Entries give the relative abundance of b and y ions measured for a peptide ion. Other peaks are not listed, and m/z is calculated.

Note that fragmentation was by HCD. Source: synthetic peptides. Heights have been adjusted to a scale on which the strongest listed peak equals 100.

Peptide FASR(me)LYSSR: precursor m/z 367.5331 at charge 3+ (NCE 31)
(175.119 10) [y1+],
(219.113 2) [b2+],
(262.151 2) [y2+],
(349.183 8) [y3+],
(398.227 2) [y6++],
(441.743 50) [y7++],
(477.262 100) [y8++],
(512.246 13) [y4+],
(625.330 17) [y5+]

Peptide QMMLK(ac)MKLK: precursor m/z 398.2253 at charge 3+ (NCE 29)
(147.113 47) [y1+],
(260.106 4) [b2+],
(260.170 3) [y4++],
(260.197 40) [y2+],
(345.223 49) [y5++],
(388.292 33) [y3+],
(401.765 83) [y6++],
(467.285 67) [y7++],
(519.332 85) [y4+],
(523.782 12) [b8++],
(532.805 7) [y8++],
(689.438 100) [y5+],
(802.522 46) [y6+],
(933.562 8) [y7+]

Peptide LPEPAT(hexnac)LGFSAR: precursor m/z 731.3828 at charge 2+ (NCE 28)
(175.119 7) [y1+],
(211.144 56) [b2+],
(325.685 4) [y6++],
(340.187 74) [b3+],
(537.278 31) [y5+],
(650.362 7) [y6+],
(674.841 17) [y11++],
(1122.579 100) [y9+],
(1251.622 34) [y10+]

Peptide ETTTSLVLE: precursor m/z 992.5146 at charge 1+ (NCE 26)
(261.145 11) [y2+],
(332.145 4) [b3+],
(360.213 5) [y3+],
(433.193 7) [b4+],
(473.297 10) [y4+],
(520.225 17) [b5+],
(560.329 8) [y5+],
(633.309 67) [b6+],
(732.377 100) [b7+],
(845.461 29) [b8+]

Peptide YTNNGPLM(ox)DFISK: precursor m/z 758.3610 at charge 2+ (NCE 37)
(147.113 38) [y1+],
(234.145 100) [y2+],
(265.118 26) [b2+],
(347.229 26) [y3+],
(379.161 6) [b3+],
(483.752 12) [y8++],
(494.297 35) [y4+],
(550.226 5) [b5+],
(609.324 31) [y5+],
(756.360 23) [y6+],
(869.444 8) [y7+],
(966.496 21) [y8+],
(1023.518 22) [y9+],
(1137.561 6) [y10+]

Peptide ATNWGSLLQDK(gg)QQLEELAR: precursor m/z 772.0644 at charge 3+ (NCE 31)
(173.092 10) [b2+],
(175.119 24) [y1+],
(246.156 9) [y2+],
(287.135 14) [b3+],
(359.240 8) [y3+],
(473.214 4) [b4+],
(488.283 9) [y4+],
(614.836 5) [y9++],
(617.325 32) [y5+],
(672.349 6) [y10++],
(728.863 4) [b12++],
(730.409 30) [y6+],
(736.379 11) [y11++],
(792.921 21) [y12++],
(843.436 5) [b8+],
(849.434 100) [b14++],
(858.468 29) [y7+],
(892.979 9) [y14++],
(913.955 9) [b15++],
(921.489 39) [y15++],
(986.527 22) [y8+],
(1014.529 16) [y16++],
(1071.551 9) [y17++],
(1228.664 8) [y9+],
(1343.691 10) [y10+],
(1471.750 6) [y11+]

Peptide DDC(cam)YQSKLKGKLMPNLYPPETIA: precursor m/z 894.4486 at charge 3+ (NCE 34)
(203.139 55) [y2+],
(231.061 9) [b2+],
(304.187 9) [y3+],
(391.092 74) [b3+],
(530.282 11) [y5+],
(554.155 15) [b4+],
(627.335 100) [y6+],
(682.214 10) [b5+],
(718.864 4) [b12++],
(769.246 9) [b6+],
(784.384 15) [b13++],
(889.932 8) [b15++],
(946.474 19) [b16++],
(1010.425 16) [b8+],
(1028.005 80) [b17++],
(1076.532 10) [b18++],
(1138.520 7) [b9+],
(1189.580 7) [b20++],
(1240.103 12) [b21++]

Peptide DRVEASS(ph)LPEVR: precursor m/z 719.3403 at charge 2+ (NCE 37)
(175.119 49) [y1+],
(272.135 18) [b2+],
(274.187 100) [y2+],
(371.204 4) [b3+],
(500.283 36) [y4+],
(571.283 7) [b5+],
(658.315 6) [b6+]

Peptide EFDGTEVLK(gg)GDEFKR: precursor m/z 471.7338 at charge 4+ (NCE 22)
(175.119 3) [y1+],
(225.645 6) [y3++],
(277.118 3) [b2+],
(290.166 4) [y4++],
(303.214 1) [y2+],
(331.842 44) [y7+++],
(347.680 2) [y5++],
(369.537 66) [y8+++],
(376.190 46) [y6++],
(402.559 42) [y9+++],
(445.574 11) [y10+++],
(450.282 2) [y3+],
(479.256 31) [y11+++],
(497.259 57) [y7++],
(498.263 90) [y12+++],
(536.606 100) [y13+++],
(550.214 2) [b5+],
(553.801 95) [y8++],
(579.325 2) [y4+],
(585.628 6) [y14+++],
(603.336 63) [y9++],
(667.857 50) [y10++],
(679.257 7) [b6+],
(718.381 7) [y11++],
(746.891 4) [y12++],
(751.373 5) [y6+],
(778.325 3) [b7+]

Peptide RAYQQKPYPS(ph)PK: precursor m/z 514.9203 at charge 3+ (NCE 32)
(147.113 15) [y1+],
(228.146 8) [b2+],
(244.166 55) [y2+],
(260.137 9) [b4++],
(324.167 2) [b5++],
(384.670 7) [y6++],
(388.214 4) [b6++],
(391.209 50) [b3+],
(411.164 2) [y3+],
(436.741 12) [b7++],
(508.217 23) [y4+],
(518.272 22) [b8++],
(519.267 92) [b4+],
(566.799 2) [b9++],
(647.326 100) [b5+],
(768.333 51) [y6+],
(775.421 33) [b6+],
(1035.537 4) [b8+]

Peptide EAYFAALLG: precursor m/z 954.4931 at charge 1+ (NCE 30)
(189.123 7) [y2+],
(201.087 27) [b2+],
(364.150 46) [b3+],
(511.219 17) [b4+],
(582.256 45) [b5+],
(653.293 100) [b6+],
(766.377 27) [b7+]